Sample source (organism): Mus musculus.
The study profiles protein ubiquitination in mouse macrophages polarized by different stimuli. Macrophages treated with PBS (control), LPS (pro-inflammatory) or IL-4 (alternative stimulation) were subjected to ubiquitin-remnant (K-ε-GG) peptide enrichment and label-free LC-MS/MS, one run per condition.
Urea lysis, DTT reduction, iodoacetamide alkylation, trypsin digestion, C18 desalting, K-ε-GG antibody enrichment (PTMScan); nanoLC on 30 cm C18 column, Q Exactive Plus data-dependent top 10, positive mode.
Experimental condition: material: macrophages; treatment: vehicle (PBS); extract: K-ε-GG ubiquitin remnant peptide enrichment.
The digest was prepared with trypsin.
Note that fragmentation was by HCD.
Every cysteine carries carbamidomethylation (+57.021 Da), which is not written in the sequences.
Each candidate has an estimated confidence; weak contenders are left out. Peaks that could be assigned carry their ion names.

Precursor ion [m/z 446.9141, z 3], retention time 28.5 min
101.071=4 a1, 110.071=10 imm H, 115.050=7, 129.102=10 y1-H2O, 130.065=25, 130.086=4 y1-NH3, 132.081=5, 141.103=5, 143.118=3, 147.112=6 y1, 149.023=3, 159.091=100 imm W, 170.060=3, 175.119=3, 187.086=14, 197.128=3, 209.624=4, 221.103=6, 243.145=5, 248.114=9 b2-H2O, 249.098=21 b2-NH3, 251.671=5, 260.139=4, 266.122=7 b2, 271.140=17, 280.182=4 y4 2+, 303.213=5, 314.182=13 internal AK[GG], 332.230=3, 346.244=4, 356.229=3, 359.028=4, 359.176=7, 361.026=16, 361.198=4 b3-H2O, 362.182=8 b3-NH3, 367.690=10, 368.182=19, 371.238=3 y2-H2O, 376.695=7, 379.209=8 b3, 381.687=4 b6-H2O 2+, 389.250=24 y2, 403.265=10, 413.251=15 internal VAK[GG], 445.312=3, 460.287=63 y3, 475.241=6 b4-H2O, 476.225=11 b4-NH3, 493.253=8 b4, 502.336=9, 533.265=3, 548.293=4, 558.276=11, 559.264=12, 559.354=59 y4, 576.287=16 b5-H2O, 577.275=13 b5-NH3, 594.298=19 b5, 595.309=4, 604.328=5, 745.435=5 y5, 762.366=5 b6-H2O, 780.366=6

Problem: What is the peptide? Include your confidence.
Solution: QHINTWVAK[GG]K (confidence 99%)

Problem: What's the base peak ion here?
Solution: What appears at m/z 159.091 is imm W, namely the immonium ion of tryptophan.

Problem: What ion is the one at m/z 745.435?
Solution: m/z 745.435 is labelled y5, which refers to the last 5 residues (WVAKK), charge 1+.